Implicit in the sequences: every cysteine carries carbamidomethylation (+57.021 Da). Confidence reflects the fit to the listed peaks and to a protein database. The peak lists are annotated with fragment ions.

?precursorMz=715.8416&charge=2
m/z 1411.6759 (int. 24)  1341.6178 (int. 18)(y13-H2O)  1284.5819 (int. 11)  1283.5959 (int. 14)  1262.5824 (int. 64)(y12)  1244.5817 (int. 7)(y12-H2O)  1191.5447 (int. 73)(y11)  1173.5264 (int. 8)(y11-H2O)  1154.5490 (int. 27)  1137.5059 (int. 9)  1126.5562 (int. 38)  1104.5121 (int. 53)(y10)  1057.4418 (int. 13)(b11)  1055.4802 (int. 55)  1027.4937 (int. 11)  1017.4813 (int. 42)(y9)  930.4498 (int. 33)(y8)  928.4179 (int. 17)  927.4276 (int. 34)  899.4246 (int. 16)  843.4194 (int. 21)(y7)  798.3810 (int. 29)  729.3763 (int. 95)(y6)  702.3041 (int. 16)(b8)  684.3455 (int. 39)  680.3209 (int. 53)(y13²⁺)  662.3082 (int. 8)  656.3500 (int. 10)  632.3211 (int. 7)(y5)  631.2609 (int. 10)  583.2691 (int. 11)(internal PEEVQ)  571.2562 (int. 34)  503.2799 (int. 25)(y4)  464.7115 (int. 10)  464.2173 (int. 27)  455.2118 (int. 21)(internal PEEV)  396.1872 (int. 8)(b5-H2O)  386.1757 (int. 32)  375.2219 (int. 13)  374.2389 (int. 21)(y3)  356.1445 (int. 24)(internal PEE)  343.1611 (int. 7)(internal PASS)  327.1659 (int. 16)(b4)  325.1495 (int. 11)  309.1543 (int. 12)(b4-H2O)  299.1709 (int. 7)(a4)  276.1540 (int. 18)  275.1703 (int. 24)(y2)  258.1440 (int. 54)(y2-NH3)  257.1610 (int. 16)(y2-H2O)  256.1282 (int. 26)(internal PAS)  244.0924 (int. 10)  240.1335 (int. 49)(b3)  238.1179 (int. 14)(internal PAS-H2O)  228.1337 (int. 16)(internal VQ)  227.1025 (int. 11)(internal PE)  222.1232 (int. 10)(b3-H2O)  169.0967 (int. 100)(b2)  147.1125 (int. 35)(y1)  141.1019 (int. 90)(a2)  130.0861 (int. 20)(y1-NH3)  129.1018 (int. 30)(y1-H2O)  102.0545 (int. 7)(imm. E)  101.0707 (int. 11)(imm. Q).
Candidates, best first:
#1 APASSSSNPEEVQK (prob. 0.99)
Mods: none | Precursor mass error: +0.1 ppm | Bonds covered: 13 of 13 | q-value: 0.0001 | Precursor neutral mass: 1429.669 Da | Order not fixed by the main ion series: none
Another precursor seems to contribute: RGGDGQINEQVEK, 2+, precursor 715.35. Ions: y2 276.15, y3 375.22, b4 386.18, b6 571.26, b7 684.35, b8 798.38, b9 927.43, b10 1055.48, b11 1154.55, b12 1283.60

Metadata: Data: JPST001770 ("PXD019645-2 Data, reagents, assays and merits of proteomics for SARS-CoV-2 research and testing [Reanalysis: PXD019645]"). Cleavage enzyme: trypsin. The peptides were measured on Orbitrap Fusion Lumos.